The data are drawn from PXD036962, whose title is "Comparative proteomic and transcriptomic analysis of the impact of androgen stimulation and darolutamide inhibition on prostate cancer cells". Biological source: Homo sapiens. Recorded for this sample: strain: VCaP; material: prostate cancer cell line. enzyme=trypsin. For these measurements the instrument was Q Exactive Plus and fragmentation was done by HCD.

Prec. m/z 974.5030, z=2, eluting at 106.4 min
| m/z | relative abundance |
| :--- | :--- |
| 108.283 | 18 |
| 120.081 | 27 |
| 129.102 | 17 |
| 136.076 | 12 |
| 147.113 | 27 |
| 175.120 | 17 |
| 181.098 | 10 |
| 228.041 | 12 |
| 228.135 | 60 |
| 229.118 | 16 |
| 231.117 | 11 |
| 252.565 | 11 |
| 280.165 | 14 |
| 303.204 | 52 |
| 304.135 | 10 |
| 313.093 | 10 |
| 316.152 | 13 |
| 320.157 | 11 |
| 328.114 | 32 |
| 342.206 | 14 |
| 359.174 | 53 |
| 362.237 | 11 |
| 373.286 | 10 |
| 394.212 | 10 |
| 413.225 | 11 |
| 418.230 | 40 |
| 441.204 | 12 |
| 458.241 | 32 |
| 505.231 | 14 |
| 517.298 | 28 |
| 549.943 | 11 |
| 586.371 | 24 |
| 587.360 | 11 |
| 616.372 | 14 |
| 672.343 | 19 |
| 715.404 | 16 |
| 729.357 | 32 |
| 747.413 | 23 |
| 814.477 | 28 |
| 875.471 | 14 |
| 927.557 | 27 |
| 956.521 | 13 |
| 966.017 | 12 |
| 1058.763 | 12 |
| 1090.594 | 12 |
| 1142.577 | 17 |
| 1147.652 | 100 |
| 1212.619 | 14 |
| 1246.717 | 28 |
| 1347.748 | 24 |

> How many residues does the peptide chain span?
Length: 18 residues.

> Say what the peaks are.
175.120 -> y1 +R, 586.371 -> y6, 715.404 -> y7 +E, 814.477 -> y8 +V, 927.557 -> y9 +I, 1147.652 -> y11 +GY, 1246.717 -> y12 +V, 1347.748 -> y13 +T, 441.204 -> b4, 328.114 -> int PDD, 136.076 -> imm. Y

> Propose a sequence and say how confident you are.
LPDDC[Carbamidomethyl]TVGYIVEGLLGAR
Probability correct: 90%

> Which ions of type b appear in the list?
b4.